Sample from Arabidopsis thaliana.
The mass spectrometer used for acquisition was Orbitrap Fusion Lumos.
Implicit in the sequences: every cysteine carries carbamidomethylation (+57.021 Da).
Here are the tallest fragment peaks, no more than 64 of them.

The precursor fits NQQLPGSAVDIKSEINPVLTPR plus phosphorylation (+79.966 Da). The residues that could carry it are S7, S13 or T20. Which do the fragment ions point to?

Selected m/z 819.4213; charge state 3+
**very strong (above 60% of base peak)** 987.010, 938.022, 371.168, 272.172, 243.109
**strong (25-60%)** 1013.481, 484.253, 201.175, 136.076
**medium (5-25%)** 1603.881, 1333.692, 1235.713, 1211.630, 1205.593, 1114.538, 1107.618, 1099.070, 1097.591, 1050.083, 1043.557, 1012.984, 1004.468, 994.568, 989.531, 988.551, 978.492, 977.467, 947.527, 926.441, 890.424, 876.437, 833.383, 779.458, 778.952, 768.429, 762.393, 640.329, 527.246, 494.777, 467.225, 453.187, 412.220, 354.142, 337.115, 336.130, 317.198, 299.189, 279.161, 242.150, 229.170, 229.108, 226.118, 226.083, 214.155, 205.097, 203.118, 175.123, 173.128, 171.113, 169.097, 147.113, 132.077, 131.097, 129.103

The fragment evidence, y6 at 762.393, y7 at 876.437 and y8 at 989.531, agrees with T20 but not with S13. Checked against y6 at 762.393, y7 at 876.437 and y10 at 1205.593: T20 fits, no fit for S7. The modification is placed on T20, which gives NQQLPGSAVDIKSEINPVLT(ph)PR.

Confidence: almost certain, 99%
Annotated peaks:
int. AV	171.113
int. QL-CO	214.155
b2-NH3	226.083
int. QL	242.150
b2	243.109
y2	272.172
b3-NH3	354.142
b3	371.168
int. PGSAV	412.220
y3	453.187
b4-NH3	467.225
b4	484.253
int. PGSAVD	527.246
y6	762.393
y7	876.437
y18-H3PO4 2+	938.022
y18-NH3 2+	978.492
y18 2+	987.010
y8	989.531
y19-H3PO4 2+	994.568
y19 2+	1043.557
y20-NH3 2+	1099.070
y10	1205.593
y11-H3PO4	1235.713
y11	1333.692